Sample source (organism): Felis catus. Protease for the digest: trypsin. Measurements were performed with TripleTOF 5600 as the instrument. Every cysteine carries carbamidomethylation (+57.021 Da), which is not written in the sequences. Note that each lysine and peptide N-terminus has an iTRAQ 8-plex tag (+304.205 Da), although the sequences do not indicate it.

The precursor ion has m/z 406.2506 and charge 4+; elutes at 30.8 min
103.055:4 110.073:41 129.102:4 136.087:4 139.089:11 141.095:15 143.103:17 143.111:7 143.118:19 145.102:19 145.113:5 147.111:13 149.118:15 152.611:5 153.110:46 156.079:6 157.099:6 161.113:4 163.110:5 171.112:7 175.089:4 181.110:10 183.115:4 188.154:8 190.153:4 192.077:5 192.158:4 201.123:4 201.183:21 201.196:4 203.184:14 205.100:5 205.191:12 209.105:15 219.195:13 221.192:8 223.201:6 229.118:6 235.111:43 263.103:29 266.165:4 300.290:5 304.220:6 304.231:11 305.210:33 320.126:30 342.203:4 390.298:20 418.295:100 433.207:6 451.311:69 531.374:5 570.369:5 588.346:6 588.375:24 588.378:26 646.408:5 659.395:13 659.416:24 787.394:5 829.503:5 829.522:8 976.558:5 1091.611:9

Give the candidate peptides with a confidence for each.
LIDFGIAHK
Certainty: 85%
Runners-up: IIDFGLAHK (15%)
These differ only by I and L, which have the same mass.

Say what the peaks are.
m/z 110.073: imm H
m/z 305.210: cleaved tag
m/z 320.126: internal DFG
m/z 390.298: a1
m/z 418.295: b1
m/z 433.207: internal IDFG
m/z 451.311: y1
m/z 531.374: b2
m/z 570.369: y2-H2O
m/z 588.378: y2
m/z 646.408: b3
m/z 659.416: y3
m/z 829.522: y5
m/z 1091.611: y7

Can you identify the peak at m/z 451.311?
That's y1 at m/z 451.311, in other words the last residue (K), charge 1+.

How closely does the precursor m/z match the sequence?
The expected m/z is 406.2526, making the error -4.9 ppm.

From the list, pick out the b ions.
b1, b2 and b3.